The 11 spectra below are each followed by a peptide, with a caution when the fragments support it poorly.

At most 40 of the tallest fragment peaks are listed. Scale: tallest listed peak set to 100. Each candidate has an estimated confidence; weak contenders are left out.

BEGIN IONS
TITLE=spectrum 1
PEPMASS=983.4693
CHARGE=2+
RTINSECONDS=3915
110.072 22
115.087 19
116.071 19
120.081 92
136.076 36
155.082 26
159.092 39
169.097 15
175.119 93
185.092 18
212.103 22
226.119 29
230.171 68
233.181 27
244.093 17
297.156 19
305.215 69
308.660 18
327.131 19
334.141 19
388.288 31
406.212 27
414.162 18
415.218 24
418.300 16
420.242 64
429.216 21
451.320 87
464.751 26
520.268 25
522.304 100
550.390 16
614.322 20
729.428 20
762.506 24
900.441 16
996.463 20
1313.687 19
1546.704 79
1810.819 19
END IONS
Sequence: [+304.2071]-N[+0.9840]GEFFMSPNDFVTR
ID confidence: 55%
Peak labels: 175.119 is y1; 522.304 is y4; 1546.704 is y13; 420.242 is b1; 900.441 is b5; 327.131 is internal-PND; 334.141 is internal-GEF; 414.162 is internal-SPND; 120.081 is imm(F); 305.215 is whole tag

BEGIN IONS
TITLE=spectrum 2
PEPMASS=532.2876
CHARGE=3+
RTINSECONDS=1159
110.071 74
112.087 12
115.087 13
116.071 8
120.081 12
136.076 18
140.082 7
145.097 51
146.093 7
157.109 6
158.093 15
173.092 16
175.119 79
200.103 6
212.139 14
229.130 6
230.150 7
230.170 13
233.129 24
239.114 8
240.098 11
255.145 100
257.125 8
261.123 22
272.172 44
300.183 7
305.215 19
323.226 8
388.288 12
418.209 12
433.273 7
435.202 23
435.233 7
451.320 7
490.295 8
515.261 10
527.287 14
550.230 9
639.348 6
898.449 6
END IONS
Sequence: TAQQIAK[+304.2071]DMER
ID confidence: 99%
Calculated mass: 1593.8469 Da
Precursor error: -3.7 ppm
Intensity explained: 34%
Bond coverage: 5 of 10
Order not fixed by the main ion series: T1-A2, Q3-I5, A6-K7, M9-E10
Peak labels: 175.119 is y1; 435.202 is y3; 550.230 is y4; 527.287 is y6++; 173.092 is b2; 157.109 is y1-H2O; 158.093 is y1-NH3; 639.348 is y8-NH3++; 145.097 is a2; 112.087 is imm(R-NH3); 305.215 is whole tag

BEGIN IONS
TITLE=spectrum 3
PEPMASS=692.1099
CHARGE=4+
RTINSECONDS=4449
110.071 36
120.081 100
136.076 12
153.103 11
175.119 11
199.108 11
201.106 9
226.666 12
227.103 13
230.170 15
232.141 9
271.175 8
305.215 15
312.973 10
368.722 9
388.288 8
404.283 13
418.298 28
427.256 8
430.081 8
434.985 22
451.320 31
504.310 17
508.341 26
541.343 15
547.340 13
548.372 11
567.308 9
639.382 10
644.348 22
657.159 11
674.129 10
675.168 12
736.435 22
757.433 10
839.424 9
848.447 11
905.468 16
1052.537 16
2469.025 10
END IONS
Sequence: [+304.2071]-LEWDGFFSTTVTNPEPMGK[+304.2071] at M+1
ID confidence: 95%
Calculated mass: 2763.4075 Da
Intensity explained: 50%
Bond coverage: 9 of 18
Order not fixed by the main ion series: W3-D4, F7-E15
Peak labels: 451.320 is y1; 508.341 is y2; 639.382 is y3; 736.435 is y4; 368.722 is y4++; 418.298 is b1; 547.340 is b2; 848.447 is b4; 905.468 is b5; 1052.537 is b6; 199.108 is internal-PE-CO; 227.103 is internal-PE; 120.081 is imm(F); 305.215 is whole tag

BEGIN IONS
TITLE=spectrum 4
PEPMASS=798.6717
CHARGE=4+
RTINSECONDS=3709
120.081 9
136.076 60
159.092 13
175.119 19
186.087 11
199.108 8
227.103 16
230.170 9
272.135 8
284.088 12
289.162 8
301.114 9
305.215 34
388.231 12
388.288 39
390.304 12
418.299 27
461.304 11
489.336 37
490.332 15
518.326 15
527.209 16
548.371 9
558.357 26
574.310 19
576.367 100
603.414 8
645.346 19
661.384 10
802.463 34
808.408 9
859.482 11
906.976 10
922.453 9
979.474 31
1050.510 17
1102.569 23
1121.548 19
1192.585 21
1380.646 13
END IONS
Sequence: [+304.2071]-IASPEGQDYLK[+304.2071]GMAAAGNYAWVNR at M+1
ID confidence: 99%
Calculated mass: 3189.6526 Da
Intensity explained: 87%
Bond coverage: 19 of 23
Order not fixed by the main ion series: P4-E5, Q7-D8, Y9-L10, G12-M13
Peak labels: 175.119 is y1; 289.162 is y2; 388.231 is y3; 574.310 is y4; 645.346 is y5; 808.408 is y6; 922.453 is y7; 979.474 is y8; 1050.510 is y9; 1121.548 is y10; 1192.585 is y11; 1380.646 is y13; 906.976 is y14++; 418.299 is b1; 489.336 is b2; 576.367 is b3; 802.463 is b5; 859.482 is b6; 1102.569 is b8; 272.135 is y2-NH3; 558.357 is b3-H2O; 390.304 is a1; 548.371 is a3; 186.087 is internal-GQ; 199.108 is internal-PE-CO; 227.103 is internal-PE; 301.114 is internal-GQD; 490.332 is internal-K[+304.2071]G; 527.209 is internal-PEGQD; 603.414 is internal-LK[+304.2071]G; 136.076 is imm(Y); 159.092 is imm(W); 305.215 is whole tag

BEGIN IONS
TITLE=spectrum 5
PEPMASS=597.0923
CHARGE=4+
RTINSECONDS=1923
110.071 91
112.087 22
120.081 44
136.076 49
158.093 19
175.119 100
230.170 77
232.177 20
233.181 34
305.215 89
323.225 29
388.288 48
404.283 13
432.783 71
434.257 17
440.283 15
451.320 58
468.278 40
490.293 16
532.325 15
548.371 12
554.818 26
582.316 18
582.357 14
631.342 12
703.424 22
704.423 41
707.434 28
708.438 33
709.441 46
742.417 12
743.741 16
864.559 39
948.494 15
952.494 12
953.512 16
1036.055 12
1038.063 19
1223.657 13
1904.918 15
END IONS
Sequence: [+304.2071]-YYK[+304.2071]VDEN[+0.9840]GK[+304.2071]ISR
ID confidence: 99%
Calculated mass: 2384.3521 Da
Precursor error: -5.0 ppm
Intensity explained: 41%
Bond coverage: 8 of 11
Order not fixed by the main ion series: G8-S11
Peak labels: 175.119 is y1; 864.559 is y5; 432.783 is y5++; 490.293 is y6++; 554.818 is y7++; 1223.657 is y8; 468.278 is b1; 631.342 is b2; 532.325 is b3++; 158.093 is y1-NH3; 440.283 is a1; 112.087 is imm(R-NH3); 136.076 is imm(Y); 305.215 is whole tag

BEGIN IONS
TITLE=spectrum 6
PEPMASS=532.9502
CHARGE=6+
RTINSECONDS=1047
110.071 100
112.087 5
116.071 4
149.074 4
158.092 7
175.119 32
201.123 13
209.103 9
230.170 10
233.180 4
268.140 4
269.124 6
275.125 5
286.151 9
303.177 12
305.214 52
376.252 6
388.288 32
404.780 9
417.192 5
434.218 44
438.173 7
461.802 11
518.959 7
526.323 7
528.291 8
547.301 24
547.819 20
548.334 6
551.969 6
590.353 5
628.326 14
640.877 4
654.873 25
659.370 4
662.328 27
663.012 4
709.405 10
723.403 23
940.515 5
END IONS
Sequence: [+304.2071]-AK[+304.2071]NEQEHHAGGDSQK[+304.2071]DIMQR at M+1
ID confidence: 85%
Close rivals: [+304.2071]-AK[+304.2071]NEQEHHAGGDSQ[+0.9840]K[+304.2071]DIMQR 15%
Either deamidation, or the instrument picked a heavier isotope.
Calculated mass: 3190.6723 Da
Intensity explained: 80%
Bond coverage: 16 of 19
Order not fixed by the main ion series: G10-D12, S13-Q14
Peak labels for the first candidate: 175.119 is y1; 303.177 is y2; 434.218 is y3; 547.301 is y4; 662.328 is y5; 547.819 is y6++; 376.252 is b1; 404.780 is b2++; 461.802 is b3++; 526.323 is b4++; 590.353 is b5++; 654.873 is b6++; 723.403 is b7++; 528.291 is b8+++; 551.969 is b9+++; 628.326 is b12+++; 158.092 is y1-NH3; 286.151 is y2-NH3; 417.192 is y3-NH3; 209.103 is internal-HA; 275.125 is internal-HH; 548.334 is internal-K[+304.2071]D; 110.071 is imm(H); 112.087 is imm(R-NH3); 305.214 is whole tag

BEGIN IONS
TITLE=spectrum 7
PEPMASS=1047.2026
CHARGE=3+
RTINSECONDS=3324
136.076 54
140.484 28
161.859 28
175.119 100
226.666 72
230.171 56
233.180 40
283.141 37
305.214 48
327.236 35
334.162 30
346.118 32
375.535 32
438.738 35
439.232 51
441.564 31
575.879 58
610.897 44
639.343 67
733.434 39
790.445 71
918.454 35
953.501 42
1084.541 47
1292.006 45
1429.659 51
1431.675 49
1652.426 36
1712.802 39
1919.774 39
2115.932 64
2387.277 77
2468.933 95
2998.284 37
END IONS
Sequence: [+304.2071]-GK[+304.2071]LIEAEDN[+0.9840]MNCQMSNITVTYR
ID confidence: 55%
Close rivals: [+304.2071]-GK[+304.2071]LIEAEDNMNCQMSNITVTYR at M+1 35%
Either deamidation, or the instrument picked a heavier isotope.
Peak labels for the first candidate: 175.119 is y1; 439.232 is y3; 639.343 is y5; 953.501 is y8; 1084.541 is y9; 1429.659 is y12; 1919.774 is y16; 610.897 is b6++; 790.445 is b9++; 346.118 is internal-NCQ; 136.076 is imm(Y); 305.214 is whole tag

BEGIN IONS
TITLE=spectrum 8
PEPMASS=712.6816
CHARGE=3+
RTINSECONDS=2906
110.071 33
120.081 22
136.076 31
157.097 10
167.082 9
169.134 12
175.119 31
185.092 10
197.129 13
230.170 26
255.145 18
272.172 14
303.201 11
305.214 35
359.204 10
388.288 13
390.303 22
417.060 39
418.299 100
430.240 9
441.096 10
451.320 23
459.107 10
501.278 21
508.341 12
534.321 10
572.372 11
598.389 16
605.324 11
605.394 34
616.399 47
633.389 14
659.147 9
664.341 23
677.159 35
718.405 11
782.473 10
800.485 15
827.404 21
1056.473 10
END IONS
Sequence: [+304.2071]-LPTPSMM[+15.9949]NDYYAASPR at M+2
ID confidence: 60%
Close rivals: [+304.2071]-LPTPSM[+15.9949]MNDYYAASPR at M+2 40%
Localization is not certain.
Peak labels for the first candidate: 175.119 is y1; 272.172 is y2; 359.204 is y3; 430.240 is y4; 501.278 is y5; 664.341 is y6; 827.404 is y7; 1056.473 is y9; 418.299 is b1; 616.399 is b3; 800.485 is b5; 255.145 is y2-NH3; 598.389 is b3-H2O; 782.473 is b5-H2O; 390.303 is a1; 157.097 is internal-PS-CO; 167.082 is internal-PS-H2O; 185.092 is internal-PS; 136.076 is imm(Y); 305.214 is whole tag

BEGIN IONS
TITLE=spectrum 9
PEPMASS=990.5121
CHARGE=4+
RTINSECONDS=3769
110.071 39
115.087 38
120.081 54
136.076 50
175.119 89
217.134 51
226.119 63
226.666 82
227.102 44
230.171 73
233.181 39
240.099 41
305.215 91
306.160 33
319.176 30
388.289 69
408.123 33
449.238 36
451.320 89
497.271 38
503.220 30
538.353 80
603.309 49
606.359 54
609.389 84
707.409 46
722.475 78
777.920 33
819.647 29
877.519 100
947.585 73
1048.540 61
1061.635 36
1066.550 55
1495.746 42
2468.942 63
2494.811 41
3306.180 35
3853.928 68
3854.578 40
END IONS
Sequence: [+304.2071]-MGITGNTSPFGQPFSQAGGQPM[+15.9949]GATGVNPQLASK[+304.2071] at M+1
ID confidence: 85%
Calculated mass: 3957.0010 Da
Intensity explained: 40%
Bond coverage: 10 of 33
Order not fixed by the main ion series: M1-I3, G5-S8, P9-Q12, P13-V27, P29-Q30
Peak labels: 451.320 is y1; 538.353 is y2; 609.389 is y3; 722.475 is y4; 947.585 is y6; 1061.635 is y7; 606.359 is b3; 707.409 is b4; 1066.550 is b8; 1495.746 is b12; 1048.540 is b8-H2O; 497.271 is internal-PQLAS; 120.081 is imm(F); 305.215 is whole tag

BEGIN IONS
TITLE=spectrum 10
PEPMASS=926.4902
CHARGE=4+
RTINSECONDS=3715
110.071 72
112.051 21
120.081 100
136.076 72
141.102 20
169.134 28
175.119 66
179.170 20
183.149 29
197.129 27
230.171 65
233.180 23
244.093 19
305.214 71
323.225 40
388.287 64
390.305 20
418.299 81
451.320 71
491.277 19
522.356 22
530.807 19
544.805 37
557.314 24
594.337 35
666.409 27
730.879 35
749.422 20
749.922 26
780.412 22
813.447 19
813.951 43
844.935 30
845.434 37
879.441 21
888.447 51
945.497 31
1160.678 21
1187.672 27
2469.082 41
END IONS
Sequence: [+304.2071]-IREYFGGFGEVESIELPM[+15.9949]DNK[+304.2071]TNK[+304.2071] at M+1
ID confidence: 45%
Close rivals: [+304.2071]-IREYFGGFGEVESIELPM[+15.9949]DN[+0.9840]K[+304.2071]TNK[+304.2071] 40%
Either deamidation, or the instrument picked a heavier isotope.
Peak labels for the first candidate: 451.320 is y1; 666.409 is y3; 418.299 is b1; 730.879 is b10++; 780.412 is b11++; 844.935 is b12++; 888.447 is b13++; 879.441 is b13-H2O++; 390.305 is a1; 120.081 is imm(F); 136.076 is imm(Y); 305.214 is whole tag; 845.434 is b12++ iso1

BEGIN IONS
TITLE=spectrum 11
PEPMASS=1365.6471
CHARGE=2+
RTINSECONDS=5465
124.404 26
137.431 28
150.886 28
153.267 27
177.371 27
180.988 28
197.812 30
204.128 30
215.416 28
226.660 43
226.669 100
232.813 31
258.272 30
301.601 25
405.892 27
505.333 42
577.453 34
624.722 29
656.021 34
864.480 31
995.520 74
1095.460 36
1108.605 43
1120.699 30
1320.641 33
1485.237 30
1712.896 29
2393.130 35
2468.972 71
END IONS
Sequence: [+304.2071]-LSPDFMIGEEDDDLM[+15.9949]DVALIGN at M+1
ID confidence: 55%
Peak labels: 505.333 is b2; 864.480 is b5; 995.520 is b6; 1108.605 is b7

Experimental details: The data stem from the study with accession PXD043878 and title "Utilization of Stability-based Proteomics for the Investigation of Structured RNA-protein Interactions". Species: Homo sapiens. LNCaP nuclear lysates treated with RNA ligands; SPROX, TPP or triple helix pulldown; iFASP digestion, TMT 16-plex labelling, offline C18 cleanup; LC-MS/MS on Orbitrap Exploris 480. Sample details: strain: LNCaP; material: nuclear lysate. Protein cleavage by trypsin. Which instrument and fragmentation? Orbitrap Exploris 480 and HCD.